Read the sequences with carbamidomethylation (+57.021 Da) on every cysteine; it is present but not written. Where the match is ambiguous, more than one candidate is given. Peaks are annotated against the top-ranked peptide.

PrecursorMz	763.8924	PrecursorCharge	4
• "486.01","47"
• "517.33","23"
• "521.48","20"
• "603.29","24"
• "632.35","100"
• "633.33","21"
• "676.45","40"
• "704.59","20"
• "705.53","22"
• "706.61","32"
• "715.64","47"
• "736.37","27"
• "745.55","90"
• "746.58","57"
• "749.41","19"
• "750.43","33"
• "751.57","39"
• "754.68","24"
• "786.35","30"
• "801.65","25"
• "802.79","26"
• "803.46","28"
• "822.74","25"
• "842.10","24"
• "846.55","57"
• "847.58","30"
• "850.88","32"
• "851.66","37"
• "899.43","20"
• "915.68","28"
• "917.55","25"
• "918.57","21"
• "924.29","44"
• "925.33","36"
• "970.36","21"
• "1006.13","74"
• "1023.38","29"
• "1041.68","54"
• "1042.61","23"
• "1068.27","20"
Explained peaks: 632.35 -> y5; 745.55 -> y6; 1006.13 -> y18++; 846.55 -> y7; 746.58 -> y6 iso1; 1041.68 -> y19++ or b12; 715.64 -> y13++; 924.29 -> y17++; 850.88 -> y16++; 786.35 -> b9; 847.58 -> y7 iso1; 915.68 -> y17-H2O++; 822.74 -> y15++; 917.55 -> y8; 842.10 -> y16-H2O++; 517.33 -> y4; 633.33 -> y5 iso1; 970.36 -> b11; 1068.27 -> b22++ or y20-H2O++; 899.43 -> b10
Best candidate: EVGEATAAGLAAYFGTLEALQAATIDELQK selected as M+1 (confidence 0.90)
Chemical formula: C135H215N33O47
Calculated mass: 3050.5448 Da
Explained intensity: 59%

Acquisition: Proteins were subjected to digestion with trypsin. Mass spectrometer: LTQ Orbitrap Velos. Fragments were measured at unit resolution, so match them within 0.5 m/z.